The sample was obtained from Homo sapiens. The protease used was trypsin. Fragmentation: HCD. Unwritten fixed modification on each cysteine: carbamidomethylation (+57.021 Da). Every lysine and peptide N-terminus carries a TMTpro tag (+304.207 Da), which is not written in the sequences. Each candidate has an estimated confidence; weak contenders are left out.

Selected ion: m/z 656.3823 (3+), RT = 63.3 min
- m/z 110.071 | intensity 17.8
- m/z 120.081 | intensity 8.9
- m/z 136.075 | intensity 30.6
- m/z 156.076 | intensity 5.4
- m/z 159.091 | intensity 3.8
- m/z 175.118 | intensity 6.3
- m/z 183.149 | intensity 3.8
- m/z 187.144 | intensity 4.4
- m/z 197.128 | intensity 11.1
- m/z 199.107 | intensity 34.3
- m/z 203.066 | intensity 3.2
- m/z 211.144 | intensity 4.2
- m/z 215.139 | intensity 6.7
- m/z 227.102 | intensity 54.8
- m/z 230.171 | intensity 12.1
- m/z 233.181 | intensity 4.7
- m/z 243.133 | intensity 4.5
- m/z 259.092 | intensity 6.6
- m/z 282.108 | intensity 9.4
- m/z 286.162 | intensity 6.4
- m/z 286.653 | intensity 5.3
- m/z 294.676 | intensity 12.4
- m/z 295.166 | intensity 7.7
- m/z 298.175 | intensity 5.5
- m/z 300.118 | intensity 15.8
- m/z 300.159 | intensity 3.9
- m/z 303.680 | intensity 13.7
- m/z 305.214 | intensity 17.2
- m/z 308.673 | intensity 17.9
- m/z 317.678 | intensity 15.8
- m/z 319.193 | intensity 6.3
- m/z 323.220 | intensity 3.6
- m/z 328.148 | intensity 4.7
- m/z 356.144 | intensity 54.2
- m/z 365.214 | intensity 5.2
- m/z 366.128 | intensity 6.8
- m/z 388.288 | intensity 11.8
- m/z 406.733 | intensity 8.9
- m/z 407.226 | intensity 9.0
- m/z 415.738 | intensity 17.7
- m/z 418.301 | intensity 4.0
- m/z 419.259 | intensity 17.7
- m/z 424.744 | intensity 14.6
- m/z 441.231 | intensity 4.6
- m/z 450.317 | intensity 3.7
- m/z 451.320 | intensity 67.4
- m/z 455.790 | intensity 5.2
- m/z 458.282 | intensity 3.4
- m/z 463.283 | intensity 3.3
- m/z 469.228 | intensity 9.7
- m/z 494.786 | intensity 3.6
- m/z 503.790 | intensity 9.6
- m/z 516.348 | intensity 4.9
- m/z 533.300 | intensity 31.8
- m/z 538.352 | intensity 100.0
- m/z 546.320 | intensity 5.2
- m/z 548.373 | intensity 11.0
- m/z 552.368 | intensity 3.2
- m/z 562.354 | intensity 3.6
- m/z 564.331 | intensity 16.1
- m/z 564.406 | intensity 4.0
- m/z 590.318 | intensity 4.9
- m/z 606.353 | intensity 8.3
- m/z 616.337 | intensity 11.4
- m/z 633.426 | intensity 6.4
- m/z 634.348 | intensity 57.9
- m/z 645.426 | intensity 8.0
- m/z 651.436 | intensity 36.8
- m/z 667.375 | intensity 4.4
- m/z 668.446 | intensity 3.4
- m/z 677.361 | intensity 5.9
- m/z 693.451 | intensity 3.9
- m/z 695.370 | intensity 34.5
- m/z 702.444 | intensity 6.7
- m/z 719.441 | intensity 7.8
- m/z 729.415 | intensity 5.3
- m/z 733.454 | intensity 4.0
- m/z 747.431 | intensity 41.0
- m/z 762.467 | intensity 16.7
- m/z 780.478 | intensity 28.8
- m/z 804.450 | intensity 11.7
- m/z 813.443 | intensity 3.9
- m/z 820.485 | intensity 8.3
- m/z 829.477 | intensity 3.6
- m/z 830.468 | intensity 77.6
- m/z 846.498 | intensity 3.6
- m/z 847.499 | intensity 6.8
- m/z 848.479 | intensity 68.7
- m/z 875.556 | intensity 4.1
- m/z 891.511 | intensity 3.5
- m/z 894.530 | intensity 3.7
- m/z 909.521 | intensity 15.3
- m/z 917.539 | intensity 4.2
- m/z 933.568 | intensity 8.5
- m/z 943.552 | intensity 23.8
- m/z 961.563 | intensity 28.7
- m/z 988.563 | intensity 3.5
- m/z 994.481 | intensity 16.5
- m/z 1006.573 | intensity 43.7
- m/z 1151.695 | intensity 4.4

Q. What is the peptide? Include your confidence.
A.
#1 NNTLTLPEELSK (confidence 0.99)

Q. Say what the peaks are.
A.
m/z 183.15: int(LP-CO)
m/z 187.14: int(TL-CO)
m/z 197.13: int(TL-H2O)
m/z 199.11: int(PE-CO)
m/z 211.14: int(LP)
m/z 215.14: int(TL)
m/z 227.10: int(PE)
m/z 243.13: int(EL)
m/z 259.09: int(EE)
m/z 305.21: tag ion
m/z 356.14: int(PEE)
m/z 419.26: b1
m/z 441.23: int(TLPE)
m/z 451.32: y1
m/z 469.23: int(LPEE)
m/z 494.79: y6-H2O^2
m/z 503.79: y6^2
m/z 533.30: b2
m/z 538.35: y2
m/z 606.35: a3
m/z 616.34: b3-H2O
m/z 633.43: y3-H2O
m/z 634.35: b3
m/z 651.44: y3
m/z 719.44: a4
m/z 729.42: b4-H2O
m/z 747.43: b4
m/z 762.47: y4-H2O
m/z 780.48: y4
m/z 820.49: a5
m/z 830.47: b5-H2O
m/z 848.48: b5
m/z 891.51: y5-H2O
m/z 909.52: y5
m/z 933.57: a6
m/z 943.55: b6-H2O
m/z 961.56: b6
m/z 988.56: y6-H2O
m/z 1006.57: y6

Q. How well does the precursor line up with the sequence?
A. The theoretical m/z is 656.3817, which gives an error of +0.9 ppm.